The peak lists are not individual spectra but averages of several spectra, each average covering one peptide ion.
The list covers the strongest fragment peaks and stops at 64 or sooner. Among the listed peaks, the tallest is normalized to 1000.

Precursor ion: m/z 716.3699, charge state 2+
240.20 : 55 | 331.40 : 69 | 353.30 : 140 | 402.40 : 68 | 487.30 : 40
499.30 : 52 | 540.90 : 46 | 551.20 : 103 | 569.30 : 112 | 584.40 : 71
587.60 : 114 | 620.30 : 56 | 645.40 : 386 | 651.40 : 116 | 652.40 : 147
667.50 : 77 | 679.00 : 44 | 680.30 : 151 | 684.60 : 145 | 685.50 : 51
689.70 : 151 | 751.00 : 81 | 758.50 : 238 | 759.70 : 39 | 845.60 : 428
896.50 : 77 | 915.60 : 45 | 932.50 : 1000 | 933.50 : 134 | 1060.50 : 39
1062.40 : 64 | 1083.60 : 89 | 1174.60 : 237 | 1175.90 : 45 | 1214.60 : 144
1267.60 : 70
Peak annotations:
y3	331.40
y4	402.40
y6	645.40
y7	758.50
y8	845.60
y9	932.50
y11	1174.60
b11	1214.60
y5-H2O	499.30
b2-H2O	240.20
b3-H2O	353.30
b5-H2O	569.30
b10-H2O	1083.60
b12-H2O	1267.60
b5 or y11 2+	587.60
y9 isotope	933.50
Top hit: EQLESSLQDALAK - very high, 99%
PTMs: none
Molecular formula: C60H102N16O24
Monoisotopic mass: 1430.7253 Da
Cleavages seen: 8 of 12
Organism: Schizosaccharomyces pombe
Order not fixed by the main ion series: E1-Q2, L3-E4, Q8-D9, A12-K13

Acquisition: Biological source: Schizosaccharomyces pombe. Fragmentation used: CID. Low-resolution MS/MS; allow 0.5 m/z on fragment masses.